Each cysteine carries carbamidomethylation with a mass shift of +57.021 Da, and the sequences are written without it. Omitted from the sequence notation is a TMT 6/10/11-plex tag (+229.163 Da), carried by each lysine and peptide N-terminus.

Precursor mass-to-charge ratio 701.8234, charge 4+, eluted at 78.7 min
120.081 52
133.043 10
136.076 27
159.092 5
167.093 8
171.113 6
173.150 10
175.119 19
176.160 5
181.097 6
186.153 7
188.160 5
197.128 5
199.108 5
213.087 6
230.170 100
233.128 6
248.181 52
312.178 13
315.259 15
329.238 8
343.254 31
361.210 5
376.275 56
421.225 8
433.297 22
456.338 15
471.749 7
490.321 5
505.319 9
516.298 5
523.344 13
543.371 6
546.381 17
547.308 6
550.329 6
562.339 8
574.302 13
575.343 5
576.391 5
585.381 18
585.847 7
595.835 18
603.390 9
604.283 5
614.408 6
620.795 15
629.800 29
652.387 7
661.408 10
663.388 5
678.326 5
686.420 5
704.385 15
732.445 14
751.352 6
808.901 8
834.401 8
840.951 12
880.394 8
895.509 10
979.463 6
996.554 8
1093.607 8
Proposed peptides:
1. MITEHTSNDPYCFVEFYEHR (confidence 99%)
Calculated monoisotopic mass: 2803.2573 Da | Mass error: +2.6 ppm | Matched intensity: 39% | Protein match: Nucleolysin TIAR (Tial1, Q921W2) | Protein positions: 40-59 | Species: Mus musculus | Observed mass: 2803.264 Da
Interpreted peaks:
120.081 52 imm(F)
133.043 10 imm(C(cam))
136.076 27 imm(Y)
159.092 5 unknown
167.093 8 unknown
171.113 6 unknown
173.150 10 unknown
175.119 19 y1
176.160 5 unknown
181.097 6 unknown
186.153 7 unknown
188.160 5 unknown
197.128 5 unknown
199.108 5 unknown
213.087 6 unknown
230.170 100 intact tag
233.128 6 unknown
248.181 52 unknown
312.178 13 y2
315.259 15 unknown
329.238 8 unknown
343.254 31 unknown
361.210 5 b1
376.275 56 unknown
421.225 8 b5^2
433.297 22 unknown
456.338 15 unknown
471.749 7 b6^2
490.321 5 unknown
505.319 9 unknown
516.298 5 unknown
523.344 13 unknown
543.371 6 unknown
546.381 17 unknown
547.308 6 unknown
550.329 6 unknown
562.339 8 unknown
574.302 13 unknown
575.343 5 b3
576.391 5 unknown
585.381 18 unknown
585.847 7 unknown
595.835 18 unknown
603.390 9 unknown
604.283 5 y4
614.408 6 unknown
620.795 15 b9-H2O^2
629.800 29 b9^2
652.387 7 unknown
661.408 10 unknown
663.388 5 unknown
678.326 5 b10^2
686.420 5 unknown
704.385 15 b4
732.445 14 unknown
751.352 6 y5
808.901 8 unknown
834.401 8 unknown
840.951 12 unknown
880.394 8 y6
895.509 10 unknown
979.463 6 y7
996.554 8 unknown
1093.607 8 unknown

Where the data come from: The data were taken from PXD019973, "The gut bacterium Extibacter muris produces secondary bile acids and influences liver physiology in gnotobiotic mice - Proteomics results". The sample under study is from Mus musculus. Recorded for this sample: material: liver. Proteolysis: trypsin. Recorded on Q Exactive HF.